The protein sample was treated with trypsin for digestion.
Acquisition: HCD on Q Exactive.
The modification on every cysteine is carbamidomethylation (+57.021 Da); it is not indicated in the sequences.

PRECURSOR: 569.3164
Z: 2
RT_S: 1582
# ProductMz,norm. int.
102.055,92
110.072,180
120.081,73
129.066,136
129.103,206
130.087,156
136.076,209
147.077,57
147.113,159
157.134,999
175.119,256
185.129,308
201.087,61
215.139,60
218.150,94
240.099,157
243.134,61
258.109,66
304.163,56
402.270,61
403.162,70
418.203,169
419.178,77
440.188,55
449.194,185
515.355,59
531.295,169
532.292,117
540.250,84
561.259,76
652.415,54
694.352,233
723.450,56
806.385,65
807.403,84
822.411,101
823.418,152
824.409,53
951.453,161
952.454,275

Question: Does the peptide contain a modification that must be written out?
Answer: No reportable modification.

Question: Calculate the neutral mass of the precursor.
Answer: Multiplying (m/z − 1.00728) by 2 gives a neutral mass of 1136.618 Da.

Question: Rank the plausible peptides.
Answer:
- GDLEAHLALAK, high, 99%

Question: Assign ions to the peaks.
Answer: 147.113 [y1], 218.150 [y2], 402.270 [y4], 515.355 [y5], 652.415 [y6], 723.450 [y7], 807.403 [b8], 129.103 [y1-H2O], 130.087 [y1-NH3], 532.292 [y10-NH3^2], 102.055 [immonium E], 110.072 [immonium H]
Probable co-eluting peptide: AIEQYLNER (2+), giving 175.119 [y1], 185.129 [b2], 304.163 [y2], 418.203 [y3], 694.352 [y5], 822.411 [y6], 951.453 [y7]